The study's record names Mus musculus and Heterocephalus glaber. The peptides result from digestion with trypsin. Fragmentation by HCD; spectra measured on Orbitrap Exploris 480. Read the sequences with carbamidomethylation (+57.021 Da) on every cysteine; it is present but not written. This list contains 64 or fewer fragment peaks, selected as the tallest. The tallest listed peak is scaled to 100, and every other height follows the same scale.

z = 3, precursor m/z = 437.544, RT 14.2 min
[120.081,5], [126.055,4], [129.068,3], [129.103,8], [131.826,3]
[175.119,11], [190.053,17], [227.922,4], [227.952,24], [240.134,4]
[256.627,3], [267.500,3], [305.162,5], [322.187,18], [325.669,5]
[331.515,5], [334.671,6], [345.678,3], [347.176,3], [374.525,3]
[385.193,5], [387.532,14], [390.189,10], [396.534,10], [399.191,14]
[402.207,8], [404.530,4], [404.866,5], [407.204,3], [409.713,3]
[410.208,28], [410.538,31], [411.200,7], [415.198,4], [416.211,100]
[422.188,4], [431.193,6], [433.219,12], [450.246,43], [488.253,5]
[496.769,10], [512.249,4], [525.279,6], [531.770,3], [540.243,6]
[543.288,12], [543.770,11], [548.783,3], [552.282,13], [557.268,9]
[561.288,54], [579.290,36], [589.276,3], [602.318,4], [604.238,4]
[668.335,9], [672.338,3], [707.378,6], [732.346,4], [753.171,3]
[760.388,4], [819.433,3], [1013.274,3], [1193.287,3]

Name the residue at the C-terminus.
Arginine, R.

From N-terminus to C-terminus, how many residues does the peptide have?
It has 9 residues.

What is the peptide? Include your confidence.
1) (ac)-M(ox)EREKEQFR (99%)

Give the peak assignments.
120.081 imm(F)
175.119 y1
190.053 b1
305.162 y2-17
322.187 y2
331.515 y7^3+
345.678 y5-17^2+
409.713 y6-18^2+
410.208 y6-17^2+
411.200 b3-64
416.211 precursor-64^3+
422.188 b6-18^2+
431.193 b6^2+
433.219 y3-17
450.246 y3
488.253 y7-17^2+
496.769 y7^2+
540.243 b4-64
543.288 int EREK
552.282 y8-18^2+
561.288 y8^2+
579.290 y4
604.238 b4
668.335 b5-64
707.378 y5